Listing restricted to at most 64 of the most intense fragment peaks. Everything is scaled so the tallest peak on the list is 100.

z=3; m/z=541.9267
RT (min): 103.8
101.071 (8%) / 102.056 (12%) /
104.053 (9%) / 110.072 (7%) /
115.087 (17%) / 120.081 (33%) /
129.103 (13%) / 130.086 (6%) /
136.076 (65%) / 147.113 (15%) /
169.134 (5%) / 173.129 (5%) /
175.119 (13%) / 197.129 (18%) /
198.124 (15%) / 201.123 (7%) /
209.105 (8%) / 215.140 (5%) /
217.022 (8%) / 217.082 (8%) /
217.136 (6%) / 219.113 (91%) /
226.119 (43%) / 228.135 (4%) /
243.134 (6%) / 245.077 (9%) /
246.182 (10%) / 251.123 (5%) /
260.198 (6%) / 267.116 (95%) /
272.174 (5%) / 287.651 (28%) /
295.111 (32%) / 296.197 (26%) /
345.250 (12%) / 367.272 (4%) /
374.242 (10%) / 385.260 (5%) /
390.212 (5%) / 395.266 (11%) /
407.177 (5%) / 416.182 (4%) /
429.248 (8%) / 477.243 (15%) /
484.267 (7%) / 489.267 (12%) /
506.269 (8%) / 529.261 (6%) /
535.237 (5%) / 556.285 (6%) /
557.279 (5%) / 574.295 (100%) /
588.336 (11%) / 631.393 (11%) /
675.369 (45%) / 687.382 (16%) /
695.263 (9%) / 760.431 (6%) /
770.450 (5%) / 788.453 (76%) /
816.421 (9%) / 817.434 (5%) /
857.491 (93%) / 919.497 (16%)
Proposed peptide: MFQQC[+57.0215]LELPSQSR
Conf.: 0.99
Runners-up: none found
Elemental formula: C68H110N20O22S2 | Calculated monoisotopic mass: 1622.7545 Da | Bond coverage: 9 of 12 | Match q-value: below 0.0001 | Protein: Nck-associated protein 1 (NCKAP1, Q9Y2A7) | Position in protein: 552-564 | Precursor neutral mass: 1622.758 Da | Residues the ladder does not order: M1-Q3, Q11-S12
Fragment ions:
immonium Q 101.071
immonium E 102.056
immonium M 104.053
immonium F 120.081
y(1) 175.119
a(2) 251.123
y(5)++ 287.651
y(3) 390.212
b(3) 407.177
y(4) 477.243
b(4) 535.237
y(5)-H2O 556.285
y(5) 574.295
y(6) 687.382
b(5) 695.263
y(7) 816.421
Apparently also in the isolation window: YMLSVDNLK [z=2] - y(1) 147.113, y(2) 260.198, b(2) 295.111, y(3) 374.242, y(4) 489.267, y(5) 588.336, y(6) 675.369, y(7) 788.453, y(8) 919.497

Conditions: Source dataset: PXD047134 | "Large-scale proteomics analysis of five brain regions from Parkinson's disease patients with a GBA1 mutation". Sample organism: Homo sapiens. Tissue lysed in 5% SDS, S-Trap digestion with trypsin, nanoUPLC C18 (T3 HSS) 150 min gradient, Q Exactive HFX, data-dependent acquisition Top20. Sample details: material: brain tissue; clinical group: idiopathic Parkinson's disease. The digestion used trypsin. Dissociation method: HCD.